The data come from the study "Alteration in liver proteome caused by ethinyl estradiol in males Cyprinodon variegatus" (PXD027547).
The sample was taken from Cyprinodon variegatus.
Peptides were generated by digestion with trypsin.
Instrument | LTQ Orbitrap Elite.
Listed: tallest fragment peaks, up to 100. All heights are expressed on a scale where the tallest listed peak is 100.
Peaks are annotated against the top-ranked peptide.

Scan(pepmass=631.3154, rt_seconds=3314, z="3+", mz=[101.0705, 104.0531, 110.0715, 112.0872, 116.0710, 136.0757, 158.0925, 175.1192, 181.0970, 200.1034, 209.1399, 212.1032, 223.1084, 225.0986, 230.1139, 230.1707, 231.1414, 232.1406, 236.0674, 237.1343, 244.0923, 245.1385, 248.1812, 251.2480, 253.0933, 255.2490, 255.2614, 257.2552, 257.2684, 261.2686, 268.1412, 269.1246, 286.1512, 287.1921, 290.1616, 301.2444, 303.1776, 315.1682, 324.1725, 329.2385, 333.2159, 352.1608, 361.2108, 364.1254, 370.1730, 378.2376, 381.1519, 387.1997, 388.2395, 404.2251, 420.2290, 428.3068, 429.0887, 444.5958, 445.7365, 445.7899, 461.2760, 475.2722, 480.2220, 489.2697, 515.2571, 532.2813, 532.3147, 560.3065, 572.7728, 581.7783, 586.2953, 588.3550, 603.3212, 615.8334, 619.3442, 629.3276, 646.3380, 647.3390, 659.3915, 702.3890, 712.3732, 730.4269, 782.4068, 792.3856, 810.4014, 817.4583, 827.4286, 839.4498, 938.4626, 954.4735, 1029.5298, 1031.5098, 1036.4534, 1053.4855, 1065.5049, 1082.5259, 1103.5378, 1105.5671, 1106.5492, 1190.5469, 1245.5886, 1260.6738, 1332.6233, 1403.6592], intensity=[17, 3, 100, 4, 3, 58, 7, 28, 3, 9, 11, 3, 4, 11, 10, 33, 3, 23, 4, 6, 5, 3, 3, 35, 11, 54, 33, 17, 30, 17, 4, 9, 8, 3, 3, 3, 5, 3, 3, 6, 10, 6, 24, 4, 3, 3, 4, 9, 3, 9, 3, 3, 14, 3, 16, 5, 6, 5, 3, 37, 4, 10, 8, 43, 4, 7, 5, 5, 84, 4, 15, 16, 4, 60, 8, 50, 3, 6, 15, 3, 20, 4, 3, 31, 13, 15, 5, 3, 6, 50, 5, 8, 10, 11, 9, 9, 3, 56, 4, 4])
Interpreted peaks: 175.1192 [y1], 303.1776 [y2], 404.2251 [y3], 532.2813 [y4], 603.3212 [y5], 702.3890 [y6], 839.4498 [y7], 420.2290 [y7^2+], 954.4735 [y8], 1082.5259 [y9], 1245.5886 [y10], 1332.6233 [y11], 1403.6592 [y12], 361.2108 [b1], 489.2697 [b2], 560.3065 [b3], 647.3390 [b4], 810.4014 [b5], 938.4626 [b6], 1053.4855 [b7], 1190.5469 [b8], 158.0925 [y1-NH3], 286.1512 [y2-NH3], 387.1997 [y3-NH3], 515.2571 [y4-NH3], 586.2953 [y5-NH3], 1065.5049 [y9-NH3], 629.3276 [b4-H2O], 792.3856 [b5-H2O], 1036.4534 [b7-NH3], 333.2159 [a1], 461.2760 [a2], 532.3147 [a3], 619.3442 [a4], 782.4068 [a5], 200.1034 [int. QA], 209.1399 [int. HV-CO], 212.1032 [int. QT-H2O], 225.0986 [int. DH-CO], 230.1139 [int. QT], 237.1343 [int. HV], 244.0923 [int. QD], 253.0933 [int. DH], 352.1608 [int. DHV], 381.1519 [int. QDH], 480.2220 [int. QDHV], 101.0705 [Q immonium], 104.0531 [M immonium], 110.0715 [H immonium], 112.0872 [R-NH3 immonium], 136.0757 [Y immonium], 230.1707 [cleaved tag]
Candidate sequences: {"[TMT6plex]-MQASYQDHVAQTQR": 0.99}
PTMs: a TMT 6/10/11-plex tag on the N-terminus
Elemental formula: C76[13C]4H127N24[15N]O26S
Monoisotopic mass: 1890.9209 Da
Error: +1.8 ppm
Bond coverage: 13 of 13
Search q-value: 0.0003
Neutral mass: 1890.924 Da